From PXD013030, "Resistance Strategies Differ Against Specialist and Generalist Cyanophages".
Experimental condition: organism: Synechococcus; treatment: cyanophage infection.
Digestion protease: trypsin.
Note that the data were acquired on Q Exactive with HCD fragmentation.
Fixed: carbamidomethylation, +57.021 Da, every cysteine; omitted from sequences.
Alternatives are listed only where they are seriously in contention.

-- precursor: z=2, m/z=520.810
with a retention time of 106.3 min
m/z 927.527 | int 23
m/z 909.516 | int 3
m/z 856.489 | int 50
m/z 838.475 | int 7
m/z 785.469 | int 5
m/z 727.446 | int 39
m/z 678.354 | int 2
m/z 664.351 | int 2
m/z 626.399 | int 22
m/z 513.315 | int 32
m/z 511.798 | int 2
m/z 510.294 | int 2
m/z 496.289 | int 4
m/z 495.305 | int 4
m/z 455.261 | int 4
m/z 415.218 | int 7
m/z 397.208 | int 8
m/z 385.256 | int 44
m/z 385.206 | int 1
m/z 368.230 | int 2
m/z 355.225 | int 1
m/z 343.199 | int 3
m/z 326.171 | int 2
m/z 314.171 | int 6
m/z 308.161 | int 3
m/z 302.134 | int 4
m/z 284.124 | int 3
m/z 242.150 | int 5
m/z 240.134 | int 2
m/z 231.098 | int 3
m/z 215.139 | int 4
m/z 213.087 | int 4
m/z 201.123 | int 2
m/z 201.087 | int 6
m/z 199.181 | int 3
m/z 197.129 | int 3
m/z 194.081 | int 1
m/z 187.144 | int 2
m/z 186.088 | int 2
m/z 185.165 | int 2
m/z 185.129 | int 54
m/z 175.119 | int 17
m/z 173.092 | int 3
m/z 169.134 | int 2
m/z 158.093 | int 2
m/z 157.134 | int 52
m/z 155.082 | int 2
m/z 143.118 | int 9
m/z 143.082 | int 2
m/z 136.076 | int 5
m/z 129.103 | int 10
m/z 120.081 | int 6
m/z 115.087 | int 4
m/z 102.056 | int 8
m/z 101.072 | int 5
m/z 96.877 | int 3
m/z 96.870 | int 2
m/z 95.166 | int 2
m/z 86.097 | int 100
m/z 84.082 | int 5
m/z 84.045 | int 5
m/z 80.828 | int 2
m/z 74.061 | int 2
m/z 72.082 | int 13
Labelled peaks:
T immonium 74.06
E-H2O immonium 84.05
L/I immonium 86.10
Q immonium 101.07
E immonium 102.06
a2 157.13
y1-NH3 158.09
internal-AE-CO 173.09
y1 175.12
b2 185.13
internal-TI-CO 187.14
internal-TI-H2O 197.13
internal-AE 201.09
internal-ET-H2O 213.09
internal-TI 215.14
internal-ET 231.10
internal-IQ 242.15
internal-AET-H2O 284.12
internal-AET 302.13
b3 314.17
internal-TIQ 343.20
y6-H2O++ 355.23
y3-NH3 368.23
y3 385.26
b4-H2O 397.21
b4 415.22
y8-H2O++ 455.26
y4-H2O 495.31
y4-NH3 496.29
b5-H2O 510.29
y4 513.32
y5 626.40
y6 727.45
y7-H2O 838.48
y7 856.49
y8-H2O 909.52
y8 927.53
Possible peptides:
  LAETIQPLR [high]
Calculated mass: 1039.6026 Da
Matched intensity: 85%
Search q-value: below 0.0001
Order taken from the database: P7-L8